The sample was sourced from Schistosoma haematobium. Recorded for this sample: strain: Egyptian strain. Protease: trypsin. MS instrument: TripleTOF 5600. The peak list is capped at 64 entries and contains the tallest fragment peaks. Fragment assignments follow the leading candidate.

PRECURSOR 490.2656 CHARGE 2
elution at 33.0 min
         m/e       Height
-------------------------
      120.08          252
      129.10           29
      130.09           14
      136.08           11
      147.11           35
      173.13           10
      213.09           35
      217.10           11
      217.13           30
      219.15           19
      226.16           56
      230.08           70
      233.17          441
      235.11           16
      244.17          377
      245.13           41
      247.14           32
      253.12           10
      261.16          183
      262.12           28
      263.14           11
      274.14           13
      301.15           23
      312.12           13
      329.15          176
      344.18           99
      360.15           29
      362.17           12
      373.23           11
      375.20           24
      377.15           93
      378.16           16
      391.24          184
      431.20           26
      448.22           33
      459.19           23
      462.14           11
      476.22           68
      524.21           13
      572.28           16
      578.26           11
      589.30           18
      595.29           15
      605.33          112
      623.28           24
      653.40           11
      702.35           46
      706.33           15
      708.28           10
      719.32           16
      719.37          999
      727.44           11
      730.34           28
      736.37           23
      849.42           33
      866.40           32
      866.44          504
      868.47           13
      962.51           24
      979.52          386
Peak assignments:
- 147.11: y1
- 244.17: y2
- 391.24: y3
- 605.33: y5
- 719.37: y6
- 866.44: y7
- 261.16: b2
- 375.20: b3
- 589.30: b5
- 736.37: b6
- 129.10: y1-H2O
- 130.09: y1-NH3
- 226.16: y2-H2O
- 373.23: y3-H2O
- 702.35: y6-NH3
- 849.42: y7-NH3
- 572.28: b5-NH3
- 233.17: a2
- 979.52: precursor
- 217.13: FP-CO internal
- 230.08: ND internal
- 245.13: FP internal
- 262.12: FN internal
- 329.15: NDV internal
- 362.17: DVF internal
- 377.15: FND internal
- 476.22: FNDV internal
- 120.08: F immonium
Candidate: LFNDVFPK (firm, 99%)
Molecular formula: C48H70N10O12; Error: -0.8 ppm; Explained intensity: 87%; Cleavages seen: 6 of 7; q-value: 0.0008; Neutral mass: 978.517 Da